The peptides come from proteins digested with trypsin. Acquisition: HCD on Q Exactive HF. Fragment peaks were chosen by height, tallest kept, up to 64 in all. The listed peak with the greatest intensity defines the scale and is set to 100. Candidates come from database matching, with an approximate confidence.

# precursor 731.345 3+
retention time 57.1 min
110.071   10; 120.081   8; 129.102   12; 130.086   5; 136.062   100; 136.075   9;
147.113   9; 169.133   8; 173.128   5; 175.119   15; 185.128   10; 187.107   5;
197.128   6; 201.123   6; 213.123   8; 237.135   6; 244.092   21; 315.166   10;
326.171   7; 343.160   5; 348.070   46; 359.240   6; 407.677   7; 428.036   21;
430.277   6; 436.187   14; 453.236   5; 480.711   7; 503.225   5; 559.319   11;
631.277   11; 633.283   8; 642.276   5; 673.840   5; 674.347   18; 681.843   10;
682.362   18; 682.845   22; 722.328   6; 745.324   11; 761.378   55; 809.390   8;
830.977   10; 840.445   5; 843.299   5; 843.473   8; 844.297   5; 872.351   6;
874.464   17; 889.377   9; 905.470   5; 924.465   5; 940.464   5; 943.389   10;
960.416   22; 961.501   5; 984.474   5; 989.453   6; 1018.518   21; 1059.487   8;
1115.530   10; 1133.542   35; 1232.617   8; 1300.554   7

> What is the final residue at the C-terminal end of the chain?
R, arginine.

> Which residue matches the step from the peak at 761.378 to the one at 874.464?
The peaks are 113.086 apart, matching leucine or isoleucine (L/I) with residue mass 113.084.

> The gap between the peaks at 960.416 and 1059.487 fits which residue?
It works out to 99.071, which fits valine (V) (residue mass 99.068).

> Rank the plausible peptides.
1. PNAGYGANSGAVDGSLSDEAALR (0.99)

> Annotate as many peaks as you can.
175.119: y1, 359.240: y3, 430.277: y4, 559.319: y5, 674.347: y6, 761.378: y7, 874.464: y8, 961.501: y9, 1018.518: y10, 1133.542: y11, 1232.617: y12, 503.225: b5, 631.277: b7, 745.324: b8, 889.377: b10, 960.416: b11, 1059.487: b12, 1115.530: y11-H2O, 872.351: b10-NH3, 943.389: b11-NH3, 1300.554: b15-H2O, 315.166: internal SGAV, 343.160: internal GAVD, 136.075: immonium Y

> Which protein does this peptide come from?
Peptidoglycan-associated lipoprotein (pal, Q9I4Z4), residues 40 to 62.

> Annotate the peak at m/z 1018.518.
The ion observed at m/z 1018.518 is y10. It represents the last 10 residues (GSLSDEAALR), charge 1+.

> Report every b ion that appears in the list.
b5, b7, b8, b10, b11 and b12.

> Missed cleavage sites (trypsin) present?
Zero missed sites.